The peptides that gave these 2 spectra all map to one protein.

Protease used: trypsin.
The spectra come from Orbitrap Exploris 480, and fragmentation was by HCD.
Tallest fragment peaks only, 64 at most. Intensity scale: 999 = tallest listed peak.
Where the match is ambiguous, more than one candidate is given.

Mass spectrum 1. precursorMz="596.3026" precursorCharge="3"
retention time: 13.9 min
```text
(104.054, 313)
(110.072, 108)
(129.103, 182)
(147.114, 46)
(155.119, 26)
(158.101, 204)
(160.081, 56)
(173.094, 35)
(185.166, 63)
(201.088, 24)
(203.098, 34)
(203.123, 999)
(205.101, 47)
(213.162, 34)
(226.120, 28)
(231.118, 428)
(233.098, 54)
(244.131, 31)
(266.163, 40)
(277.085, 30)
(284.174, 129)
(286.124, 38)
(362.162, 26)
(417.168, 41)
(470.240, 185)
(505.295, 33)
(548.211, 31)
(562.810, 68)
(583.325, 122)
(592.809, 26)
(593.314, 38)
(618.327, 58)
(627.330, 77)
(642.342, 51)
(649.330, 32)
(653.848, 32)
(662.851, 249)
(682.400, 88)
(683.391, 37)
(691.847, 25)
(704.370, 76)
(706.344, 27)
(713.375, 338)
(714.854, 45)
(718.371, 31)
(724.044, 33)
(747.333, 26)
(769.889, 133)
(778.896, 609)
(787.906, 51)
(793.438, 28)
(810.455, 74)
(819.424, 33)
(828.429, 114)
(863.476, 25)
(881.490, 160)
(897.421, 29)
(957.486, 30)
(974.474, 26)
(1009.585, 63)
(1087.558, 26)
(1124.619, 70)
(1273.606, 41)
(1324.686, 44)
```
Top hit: MVMTAEDKAQVIGEHK (prob. 99%)
Explained peaks: a2 203.123, y14 2+ 778.896, b2 231.118, y13 2+ 713.375, imm. M 104.054, y12 2+ 662.851, y4 470.240, y1-H2O 129.103, y8 881.490, y14-H2O 2+ 769.889, y2 284.174, y5 583.325, y15 2+ 828.429, imm. H 110.072, y6 682.400, y11 2+ 627.330, y13-H2O 2+ 704.370, y7 810.455, y10 1124.619, y10 2+ 562.810, y9 1009.585, int. VI-CO 185.166, y11-H2O 2+ 618.327, int. MT 233.098, int. MT-CO 205.101, y1 147.114, y12 1324.686, int. TAED 417.168, y2-H2O 266.163, int. TA 173.094, int. VI 213.162, y15-H2O 2+ 819.424, y9 2+ 505.295, y12-H2O 2+ 653.848, int. DK 244.131, y7-NH3 793.438, b3 362.162, y8-H2O 863.476, int. AE 201.088

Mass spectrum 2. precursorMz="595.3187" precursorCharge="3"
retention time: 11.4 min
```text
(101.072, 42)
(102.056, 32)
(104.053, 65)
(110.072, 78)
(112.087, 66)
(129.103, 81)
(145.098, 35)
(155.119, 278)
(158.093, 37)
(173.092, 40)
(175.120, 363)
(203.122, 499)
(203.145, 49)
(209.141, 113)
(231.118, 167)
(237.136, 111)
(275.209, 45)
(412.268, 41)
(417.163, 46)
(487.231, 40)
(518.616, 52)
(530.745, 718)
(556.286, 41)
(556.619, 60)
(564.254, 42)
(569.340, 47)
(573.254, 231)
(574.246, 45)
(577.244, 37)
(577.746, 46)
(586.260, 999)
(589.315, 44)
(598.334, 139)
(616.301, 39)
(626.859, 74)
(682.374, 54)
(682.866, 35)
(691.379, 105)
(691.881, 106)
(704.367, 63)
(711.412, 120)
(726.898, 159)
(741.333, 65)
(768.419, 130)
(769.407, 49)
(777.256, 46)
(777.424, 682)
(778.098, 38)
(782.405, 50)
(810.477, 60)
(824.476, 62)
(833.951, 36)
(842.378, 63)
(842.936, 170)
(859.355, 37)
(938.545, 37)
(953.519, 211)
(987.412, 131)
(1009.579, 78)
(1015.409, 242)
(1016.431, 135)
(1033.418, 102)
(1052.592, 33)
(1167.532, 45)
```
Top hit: VMTAEDKAQVIGEHKK (prob. 99%)
Explained peaks: y14 2+ 777.424, a2 203.122, y15 2+ 842.936, b2 231.118, y13 2+ 726.898, y5 598.334, y14-H2O 2+ 768.419, y6 711.412, y12 2+ isotope 691.881, y12 2+ 691.379, y1-H2O 129.103, y9 1009.579, imm. H 110.072, y11 2+ 626.859, imm. M 104.053, y7 810.477, y12-H2O 2+ 682.374, y14 3+ 518.616, y10 2+ 569.340, int. TAED 417.163, y2 275.209, p-H2O 3+ 589.315, imm. Q 101.072, y3 412.268, y8 938.545, y12-NH3 2+ 682.866, imm. E 102.056

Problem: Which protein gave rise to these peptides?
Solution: Small ribosomal subunit protein uS15 (rpsO, A0A4P6HI97, Solidesulfovibrio carbinolicus).

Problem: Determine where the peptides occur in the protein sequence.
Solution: MVMTAEDKAQVIGEHK (1-16), VMTAEDKAQVIGEHKK (2-17).

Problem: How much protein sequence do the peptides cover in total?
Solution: 17 of 89 amino acid residues (19%).